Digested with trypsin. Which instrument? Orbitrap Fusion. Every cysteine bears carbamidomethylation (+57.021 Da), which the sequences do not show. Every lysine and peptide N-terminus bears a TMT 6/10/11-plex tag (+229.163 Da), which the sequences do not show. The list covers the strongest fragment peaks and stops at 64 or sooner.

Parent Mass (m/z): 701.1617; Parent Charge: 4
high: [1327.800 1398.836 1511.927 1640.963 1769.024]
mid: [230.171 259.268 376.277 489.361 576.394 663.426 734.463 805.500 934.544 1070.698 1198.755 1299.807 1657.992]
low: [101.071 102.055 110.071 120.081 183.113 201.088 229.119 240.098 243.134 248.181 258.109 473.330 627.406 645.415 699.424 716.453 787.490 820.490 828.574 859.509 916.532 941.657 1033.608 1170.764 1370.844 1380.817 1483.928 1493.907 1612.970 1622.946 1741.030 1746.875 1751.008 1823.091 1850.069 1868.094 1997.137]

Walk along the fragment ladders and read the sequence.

The precursor, m/z 701.1617 with charge state 4+, has neutral mass 2800.618 Da.

Take water plus a proton (19.018) as the start and read the y series from the C-terminus:
y1 376.277: +357.259 = K(+229.16)
y2 489.361: +113.084 = L/I
y3 576.394: +87.033 = S
y4 663.426: +87.032 = S
y5 734.463: +71.037 = A
y6 805.500: +71.037 = A
y7 934.544: +129.044 = E
y8 1033.608: +99.064 = V
Last y -> MH+ (whole peptide): 1768.02 = an unread stretch

With a proton (1.007) as the starting point, the b ladder from the N-terminus reads:
b? 828.574: +827.567 = an unread stretch
b? 941.657: +113.083 = L/I
b? 1070.698: +129.041 = E
b? 1198.755: +128.057 = Q
b? 1327.800: +129.045 = E
b? 1398.836: +71.036 = A
b? 1511.927: +113.091 = L/I
b? 1640.963: +129.036 = E
b? 1769.024: +128.061 = Q
b? 1868.094: +99.070 = V
b? 1997.137: +129.043 = E

That gives [827.567 Da]LEQEALEQVEAASSLK; these steps do not settle the rest. L is written for L/I.

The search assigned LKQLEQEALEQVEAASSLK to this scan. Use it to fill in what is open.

[TMT6plex]-LK[TMT6plex]Q weighs 827.563, for the gap of 827.567.
Total: 2800.615 Da calculated, 2800.618 Da from the precursor.

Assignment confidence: 99%
Fragment ions: 1398.836 = b8+; 1327.800 = b7+; 1640.963 = b10+; 1511.927 = b9+; 1769.024 = b11+; 376.277 = y1+; 1198.755 = b6+; 489.361 = y2+; 1070.698 = b5+; 663.426 = y4+; 576.394 = y3+; 734.463 = y5+; 230.171 = intact tag; 934.544 = y7+; 805.500 = y6+; 1299.807 = a7+; 1741.030 = a11+; 941.657 = b4+; 1370.844 = a8+; 1483.928 = a9+; 1751.008 = b11-H2O+; 1612.970 = a10+; 240.098 = EQ-H2O internal; 1380.817 = b8-H2O+; 1868.094 = b12+; 102.055 = E immonium; 258.109 = EQ internal; 828.574 = b3+; 1997.137 = b13+; 229.119 = VE internal; 243.134 = LE internal; 1170.764 = a6+; 101.071 = Q immonium; 1622.946 = b10-H2O+; 645.415 = y4-H2O+; 916.532 = y7-H2O+; 1493.907 = b9-H2O+; 1850.069 = b12-H2O+; 716.453 = y5-H2O+; 1033.608 = y8+; 787.490 = y6-H2O+; 201.088 = EA internal